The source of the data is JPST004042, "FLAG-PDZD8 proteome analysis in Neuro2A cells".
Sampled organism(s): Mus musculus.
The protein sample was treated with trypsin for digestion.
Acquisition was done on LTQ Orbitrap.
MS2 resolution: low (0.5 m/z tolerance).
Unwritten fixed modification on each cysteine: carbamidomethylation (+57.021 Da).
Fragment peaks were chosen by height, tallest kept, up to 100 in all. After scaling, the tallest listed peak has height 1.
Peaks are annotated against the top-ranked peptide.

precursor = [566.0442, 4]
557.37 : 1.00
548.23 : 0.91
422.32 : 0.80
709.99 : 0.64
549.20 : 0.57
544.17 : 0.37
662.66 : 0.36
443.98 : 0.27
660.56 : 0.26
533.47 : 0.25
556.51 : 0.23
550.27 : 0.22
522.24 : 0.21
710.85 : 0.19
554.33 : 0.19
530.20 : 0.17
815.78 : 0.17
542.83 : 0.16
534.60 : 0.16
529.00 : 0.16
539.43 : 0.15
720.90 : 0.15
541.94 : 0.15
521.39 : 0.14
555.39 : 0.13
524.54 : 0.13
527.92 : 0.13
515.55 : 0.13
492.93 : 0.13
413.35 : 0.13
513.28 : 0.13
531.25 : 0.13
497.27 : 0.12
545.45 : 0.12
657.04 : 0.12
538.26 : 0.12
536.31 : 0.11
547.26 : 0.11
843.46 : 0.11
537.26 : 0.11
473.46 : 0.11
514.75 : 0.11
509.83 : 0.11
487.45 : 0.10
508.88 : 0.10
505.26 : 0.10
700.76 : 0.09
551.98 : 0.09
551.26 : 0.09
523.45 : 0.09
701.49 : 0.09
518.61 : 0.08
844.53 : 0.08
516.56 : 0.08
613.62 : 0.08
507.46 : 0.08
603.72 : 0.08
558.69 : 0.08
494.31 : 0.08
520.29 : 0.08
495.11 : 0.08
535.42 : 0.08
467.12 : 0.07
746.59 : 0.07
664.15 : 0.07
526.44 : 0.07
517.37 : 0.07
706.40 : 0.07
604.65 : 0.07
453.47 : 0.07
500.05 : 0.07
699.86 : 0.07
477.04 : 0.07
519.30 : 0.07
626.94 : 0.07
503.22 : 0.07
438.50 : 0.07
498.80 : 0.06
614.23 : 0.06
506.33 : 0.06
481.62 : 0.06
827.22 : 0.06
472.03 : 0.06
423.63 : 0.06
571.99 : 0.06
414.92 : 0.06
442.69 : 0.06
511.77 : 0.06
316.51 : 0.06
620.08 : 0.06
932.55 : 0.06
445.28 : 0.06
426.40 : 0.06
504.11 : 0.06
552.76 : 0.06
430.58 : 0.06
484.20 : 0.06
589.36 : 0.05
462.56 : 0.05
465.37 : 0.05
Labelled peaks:
m/z 533.47: y4
m/z 843.46: y7
m/z 422.32: y7++
m/z 932.55: b8
m/z 660.56: b11++
m/z 709.99: b12++
m/z 544.17: b14+++
m/z 662.66: y17+++ or b17+++
Top candidate: YLKEGEPDHHIVPNVEKEK
Certainty: 99%
Modifications: none; Monoisotopic mass: 2260.1488 Da; Error: -0.5 ppm; Cleavages seen: 5 of 18; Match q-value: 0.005; Observed mass: 2260.148 Da